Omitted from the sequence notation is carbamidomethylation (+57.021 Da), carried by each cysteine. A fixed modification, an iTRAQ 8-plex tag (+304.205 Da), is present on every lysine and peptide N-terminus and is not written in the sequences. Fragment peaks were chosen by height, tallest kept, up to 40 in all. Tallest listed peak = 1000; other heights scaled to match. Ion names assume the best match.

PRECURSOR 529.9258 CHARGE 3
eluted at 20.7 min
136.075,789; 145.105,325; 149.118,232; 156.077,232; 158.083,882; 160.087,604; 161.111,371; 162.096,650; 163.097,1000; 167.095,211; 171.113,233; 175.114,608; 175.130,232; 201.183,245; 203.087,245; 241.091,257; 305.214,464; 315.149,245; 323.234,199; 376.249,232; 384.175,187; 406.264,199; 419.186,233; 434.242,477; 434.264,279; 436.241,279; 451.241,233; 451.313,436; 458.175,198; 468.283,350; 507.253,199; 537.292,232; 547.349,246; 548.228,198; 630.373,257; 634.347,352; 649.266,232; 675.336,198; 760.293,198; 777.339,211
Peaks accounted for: [(419.186, "y3 +EDR"), (548.228, "y4 +E"), (649.266, "y5 +T"), (777.339, "y6 +Q"), (547.349, "b2 +EL"), (760.293, "y6-NH3"), (630.373, "b3-H2O"), (406.264, "a1"), (136.075, "imm. Y"), (305.214, "tag ion")]
Peptide matches:
1. ELTYQTEEDR	99%
Theoretical neutral mass: 1586.7731 Da
Precursor mass error: -11.0 ppm
Explained intensity: 23%
Bonds covered: 5 of 9
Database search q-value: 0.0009

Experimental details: Sample origin: Felis catus. Digest: trypsin. The instrument was TripleTOF 5600.